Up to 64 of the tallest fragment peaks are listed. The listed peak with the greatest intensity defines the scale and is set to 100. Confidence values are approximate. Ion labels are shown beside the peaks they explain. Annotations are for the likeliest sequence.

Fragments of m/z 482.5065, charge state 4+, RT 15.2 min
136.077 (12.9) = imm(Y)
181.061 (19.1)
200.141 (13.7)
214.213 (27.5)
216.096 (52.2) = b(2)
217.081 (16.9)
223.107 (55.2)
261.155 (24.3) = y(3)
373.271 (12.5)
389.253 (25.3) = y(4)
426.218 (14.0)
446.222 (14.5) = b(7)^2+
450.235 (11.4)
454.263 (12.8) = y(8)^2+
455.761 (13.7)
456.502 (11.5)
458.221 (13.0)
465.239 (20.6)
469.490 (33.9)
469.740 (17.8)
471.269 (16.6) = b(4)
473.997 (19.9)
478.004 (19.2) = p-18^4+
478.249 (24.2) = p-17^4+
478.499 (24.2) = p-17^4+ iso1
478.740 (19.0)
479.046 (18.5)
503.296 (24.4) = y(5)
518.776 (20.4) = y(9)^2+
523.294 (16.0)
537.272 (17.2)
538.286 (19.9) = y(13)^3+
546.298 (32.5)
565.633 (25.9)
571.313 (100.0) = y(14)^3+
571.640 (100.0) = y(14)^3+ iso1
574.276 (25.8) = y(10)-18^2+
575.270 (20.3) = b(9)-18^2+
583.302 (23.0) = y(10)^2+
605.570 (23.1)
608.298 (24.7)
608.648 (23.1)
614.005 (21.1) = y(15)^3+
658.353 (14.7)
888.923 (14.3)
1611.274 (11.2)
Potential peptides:
1. SQVRYKEEFEKNKGKG	near certain, 99%
Calculated monoisotopic mass: 1925.9959 Da | Share of listed intensity explained: 52% | Bond coverage: 10 of 15 | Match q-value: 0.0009 | Protein: LIM and SH3 domain protein 1 (LASP1, Q14847) | Observed mass: 1925.997 Da | Order not fixed by the main ion series: Y5-K6, F9-K11, G14-G16

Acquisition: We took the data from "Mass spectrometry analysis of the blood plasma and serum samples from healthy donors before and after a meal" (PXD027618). The sample was sourced from Homo sapiens. Conditions of this sample: material: blood serum; clinical group: healthy; extract: endogenous peptides (below 10 kDa ultrafiltrate, C18 desalted). Protease: none. The spectra were recorded on Q Exactive HF.